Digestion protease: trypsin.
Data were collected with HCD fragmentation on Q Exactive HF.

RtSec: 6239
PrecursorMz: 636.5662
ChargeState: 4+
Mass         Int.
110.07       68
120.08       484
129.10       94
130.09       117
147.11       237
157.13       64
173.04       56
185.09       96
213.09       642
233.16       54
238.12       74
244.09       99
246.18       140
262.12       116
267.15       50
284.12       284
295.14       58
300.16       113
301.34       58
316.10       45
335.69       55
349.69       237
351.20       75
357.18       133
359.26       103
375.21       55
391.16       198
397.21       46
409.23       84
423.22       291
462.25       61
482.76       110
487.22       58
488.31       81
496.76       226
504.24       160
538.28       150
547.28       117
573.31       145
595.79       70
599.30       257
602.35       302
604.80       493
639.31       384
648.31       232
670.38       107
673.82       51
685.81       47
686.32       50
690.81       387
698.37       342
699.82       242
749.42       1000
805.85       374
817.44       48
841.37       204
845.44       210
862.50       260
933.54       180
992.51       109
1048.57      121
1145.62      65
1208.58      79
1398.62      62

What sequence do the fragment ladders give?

The precursor appears at m/z 636.5662 with charge 4+; its neutral mass is 2542.236 Da.

Take water plus a proton (19.018) as the start and read the y series from the C-terminus:
y1 147.11: +128.09 = K
y2 246.18: +99.07 = V
y3 359.26: +113.08 = L/I
y4 488.31: +129.05 = E
y5 602.35: +114.04 = N
y6 749.42: +147.07 = F
y7 862.50: +113.08 = L/I
y8 933.54: +71.04 = A
y9 1048.57: +115.03 = D
y10 1145.62: +97.05 = P
Whole peptide (MH+) minus the last y ion: 1397.62 = unidentified residues

Take a proton (1.007) as the start and read the b series from the N-terminus:
b? 462.25: +461.24 = unidentified residues
b? 599.30: +137.05 = H
b? 698.37: +99.07 = V
b? 845.44: +147.07 = F
b? 992.51: +147.07 = F
b? 1208.58: +216.07 = a gap that could be D + T, or E + S
b? 1398.62: +190.04 = a gap that could be C + S

Putting the steps together: [461.24]HVFF[216.07][190.04]PDALFNELVK. This is not a full sequence. L = Leu or Ile.

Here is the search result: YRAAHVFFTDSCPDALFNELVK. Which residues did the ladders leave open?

YRAA accounts for the 461.24 gap (calc. 461.239).
TD accounts for the 216.07 gap (calc. 216.075).
SC accounts for the 190.04 gap (calc. 190.041).
Its calculated mass is 2542.231 Da, and the precursor gives 2542.236.

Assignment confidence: 0.99
Explained peaks:
110.07  H immonium
120.08  F immonium
129.10  y1-H2O
130.09  y1-NH3
147.11  y1
185.09  int PD-CO
213.09  int PD
244.09  int NE
246.18  y2
262.12  int FN
267.15  int FF-CO
284.12  int PDA
295.14  int FF
300.16  b5++
316.10  int CPD
349.69  b6++
357.18  int NEL
359.26  y3
375.21  y6++
391.16  int FNE
397.21  int PDAL
423.22  b7++
462.25  b4
488.31  y4
496.76  b8++
504.24  int LFNE
538.28  b9-H2O++
547.28  b9++
573.31  y10++
595.79  b10-H2O++
599.30  b5
602.35  y5
604.80  b10++
639.31  b11-H2O++
648.31  b11++
670.38  a6
690.81  b12-H2O++
698.37  b6
699.82  b12++
749.42  y6
805.85  b14++
817.44  a7
841.37  b15++
845.44  b7
862.50  y7
933.54  y8
992.51  b8
1048.57  y9
1145.62  y10
1208.58  b10
1398.62  b12